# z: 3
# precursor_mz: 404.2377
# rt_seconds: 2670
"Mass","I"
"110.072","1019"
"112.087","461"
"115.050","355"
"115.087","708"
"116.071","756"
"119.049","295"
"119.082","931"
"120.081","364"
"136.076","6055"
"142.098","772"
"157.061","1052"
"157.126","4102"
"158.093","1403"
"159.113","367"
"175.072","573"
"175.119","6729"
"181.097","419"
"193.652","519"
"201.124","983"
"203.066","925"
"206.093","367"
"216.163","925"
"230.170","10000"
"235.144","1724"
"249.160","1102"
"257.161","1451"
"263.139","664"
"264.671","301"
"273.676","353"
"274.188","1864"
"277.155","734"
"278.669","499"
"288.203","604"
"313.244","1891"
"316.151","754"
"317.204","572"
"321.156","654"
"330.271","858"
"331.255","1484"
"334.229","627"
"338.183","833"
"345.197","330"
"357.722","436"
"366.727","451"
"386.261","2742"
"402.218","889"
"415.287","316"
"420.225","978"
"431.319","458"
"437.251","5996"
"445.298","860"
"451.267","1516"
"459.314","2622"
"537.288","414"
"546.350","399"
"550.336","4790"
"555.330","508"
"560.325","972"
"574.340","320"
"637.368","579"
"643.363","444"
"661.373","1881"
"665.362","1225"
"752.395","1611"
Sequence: TK(tmt)SDIYVR
Assignment confidence: confident, 99%
PTMs: a TMT 6/10/11-plex tag on K2 | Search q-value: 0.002 | From protein: ATP synthase subunit d, mitochondrial (ATPsynD, Q24251) | Species: Drosophila melanogaster | Observed mass: 1209.691 Da | Order not fixed by the main ion series: none
Annotation:
ion	m/z
whole tag	230.170
y1	175.119
immonium Y	136.076
y3	437.251
y4	550.336
b2	459.314
b4	661.373
y2	274.188
int YV-CO	235.144
y6	752.395
y2-NH3	257.161
y1-NH3	158.093
y5	665.362
int IY-CO	249.160
y3-NH3	420.225
int K(tmt)SD	560.325
int SD	203.066
int K(tmt)S	445.298
int SDI	316.151
int IY	277.155
int YV	263.139
int SD-CO	175.072
y7++	555.330
immonium R-NH3	112.087
a2	431.319
b4-H2O	643.363
b3	546.350
b3++	273.676
b3-H2O++	264.671

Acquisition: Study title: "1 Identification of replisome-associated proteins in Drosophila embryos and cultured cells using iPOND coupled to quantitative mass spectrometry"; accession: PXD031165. The sample is from Drosophila melanogaster. The sample: extract: iPOND streptavidin pull-down of EdU-labelled nascent chromatin; multiplexed conditions: EdU pulse and thymidine chase replicates. Proteolysis was carried out with trypsin. Dissociation method: HCD.